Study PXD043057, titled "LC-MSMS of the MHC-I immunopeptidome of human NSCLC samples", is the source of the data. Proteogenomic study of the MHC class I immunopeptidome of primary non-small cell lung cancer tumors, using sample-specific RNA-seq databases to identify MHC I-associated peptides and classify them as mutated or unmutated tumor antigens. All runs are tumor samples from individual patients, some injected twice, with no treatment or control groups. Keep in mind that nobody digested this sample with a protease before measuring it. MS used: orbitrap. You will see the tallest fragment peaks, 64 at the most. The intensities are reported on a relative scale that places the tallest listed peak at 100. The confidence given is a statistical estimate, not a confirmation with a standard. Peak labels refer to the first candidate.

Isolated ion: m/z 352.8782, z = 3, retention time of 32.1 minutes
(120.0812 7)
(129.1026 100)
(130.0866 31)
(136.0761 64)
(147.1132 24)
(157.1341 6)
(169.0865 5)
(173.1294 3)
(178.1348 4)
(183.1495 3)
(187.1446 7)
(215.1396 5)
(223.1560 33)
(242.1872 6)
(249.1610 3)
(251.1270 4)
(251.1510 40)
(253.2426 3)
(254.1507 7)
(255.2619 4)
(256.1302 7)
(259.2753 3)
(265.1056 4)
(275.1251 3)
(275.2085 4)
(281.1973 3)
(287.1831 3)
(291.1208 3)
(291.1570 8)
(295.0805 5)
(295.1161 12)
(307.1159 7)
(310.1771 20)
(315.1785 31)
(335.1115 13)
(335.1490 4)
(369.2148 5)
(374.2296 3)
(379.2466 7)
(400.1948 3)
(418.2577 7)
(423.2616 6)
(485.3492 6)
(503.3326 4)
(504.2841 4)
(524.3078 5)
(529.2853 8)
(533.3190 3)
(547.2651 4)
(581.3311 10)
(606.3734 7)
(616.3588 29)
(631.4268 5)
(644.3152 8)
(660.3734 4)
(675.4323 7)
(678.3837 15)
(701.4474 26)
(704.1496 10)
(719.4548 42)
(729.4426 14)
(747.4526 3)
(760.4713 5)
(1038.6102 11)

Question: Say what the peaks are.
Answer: [(147.1132, "y1 +K"), (310.1771, "y2 +Y"), (423.2616, "y3 +L"), (524.3078, "y4 +T"), (581.3311, "y5 +G"), (678.3837, "y6 +P"), (251.1510, "b2 +HL"), (379.2466, "b3 +K"), (533.3190, "b5 +PG"), (747.4526, "b7 +TL"), (374.2296, "b7++"), (129.1026, "y1-H2O"), (130.0866, "y1-NH3"), (660.3734, "y6-H2O"), (616.3588, "b6-H2O"), (729.4426, "b7-H2O"), (223.1560, "a2"), (719.4548, "a7"), (187.1446, "internal-TL-CO"), (215.1396, "internal-TL"), (242.1872, "internal-LK"), (256.1302, "internal-PGT"), (369.2148, "internal-PGTL"), (136.0761, "imm. Y")]

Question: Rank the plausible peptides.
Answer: HLKPGTLYK
How sure: almost certain

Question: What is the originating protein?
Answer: Fibronectin type III domain-containing protein 3B (FNDC3B, Q53EP0), residues 636 to 644.